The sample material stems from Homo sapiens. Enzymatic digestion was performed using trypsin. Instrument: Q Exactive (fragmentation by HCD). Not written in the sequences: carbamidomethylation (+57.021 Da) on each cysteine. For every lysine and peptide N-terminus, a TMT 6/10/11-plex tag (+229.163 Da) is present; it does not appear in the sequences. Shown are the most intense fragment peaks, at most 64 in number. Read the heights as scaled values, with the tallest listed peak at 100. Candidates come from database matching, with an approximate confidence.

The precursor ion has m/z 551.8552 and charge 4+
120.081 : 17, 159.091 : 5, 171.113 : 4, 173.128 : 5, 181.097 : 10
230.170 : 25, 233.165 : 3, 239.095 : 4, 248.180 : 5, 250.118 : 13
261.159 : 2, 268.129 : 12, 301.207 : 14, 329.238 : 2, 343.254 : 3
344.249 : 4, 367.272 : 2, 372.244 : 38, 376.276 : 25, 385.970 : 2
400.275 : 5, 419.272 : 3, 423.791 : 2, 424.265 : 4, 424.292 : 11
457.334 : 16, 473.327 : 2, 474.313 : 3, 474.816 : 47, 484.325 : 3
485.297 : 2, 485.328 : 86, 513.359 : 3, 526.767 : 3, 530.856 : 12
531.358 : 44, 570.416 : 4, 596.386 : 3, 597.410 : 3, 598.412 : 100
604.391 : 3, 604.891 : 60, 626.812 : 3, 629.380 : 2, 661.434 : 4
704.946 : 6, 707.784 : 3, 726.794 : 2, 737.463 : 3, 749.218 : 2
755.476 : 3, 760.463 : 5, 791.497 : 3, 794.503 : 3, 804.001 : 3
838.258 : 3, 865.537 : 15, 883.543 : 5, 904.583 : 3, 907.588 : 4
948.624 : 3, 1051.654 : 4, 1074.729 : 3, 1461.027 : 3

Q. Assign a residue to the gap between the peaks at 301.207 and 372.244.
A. For a gap of 71.037, the match is alanine (A), with residue mass 71.037.

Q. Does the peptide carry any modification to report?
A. No, none to report.

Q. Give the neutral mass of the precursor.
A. The neutral mass is 2203.392 Da, from (m/z − 1.00728) × 4.

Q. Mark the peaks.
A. 376.276 y1+ +K, 367.272 y2++ +K, 424.292 y3++ +N, 948.624 y4+ +T, 474.816 y4++, 531.358 y5++ +L, 604.891 y6++ +F, 661.434 y7++ +I, 704.946 y8++ +S, 755.476 y9++ +T, 804.001 y10++ +P, 301.207 b1+ +A, 372.244 b2+ +A, 485.328 b3+ +I, 598.412 b4+ +L, 883.543 b7+ +PTS, 865.537 b7-H2O+, 344.249 a2+, 457.334 a3+, 570.416 a4+, 233.165 internal IF-CO, 261.159 internal IF, 120.081 imm(F), 230.170 whole tag

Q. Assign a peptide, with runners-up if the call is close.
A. AAILPTSIFLTNKK (very high, 99%)

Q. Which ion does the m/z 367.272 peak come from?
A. m/z 367.272 corresponds to y2++, i.e. the last 2 residues (KK), charge 2+.

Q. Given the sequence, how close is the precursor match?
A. The calculated m/z is 551.8551, so the error is +0.2 ppm.